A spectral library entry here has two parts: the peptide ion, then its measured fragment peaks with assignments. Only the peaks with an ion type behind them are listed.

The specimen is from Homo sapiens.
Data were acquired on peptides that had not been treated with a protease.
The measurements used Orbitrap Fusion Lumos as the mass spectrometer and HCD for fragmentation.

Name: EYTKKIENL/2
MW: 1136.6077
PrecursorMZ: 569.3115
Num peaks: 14
132.102 21 y1
136.076 15 imm(Y)
229.118 12 y2-17
246.144 14 y2
265.118 53 a2
438.227 43 b7-17(2+)
494.760 15 b8-18(2+)
504.788 10 y8(2+)
560.306 100 precursor-18(2+)
744.461 19 y6
745.423 10 b6-18
845.508 35 y7
874.467 20 b7-18
892.479 16 b7
Match probability: 99%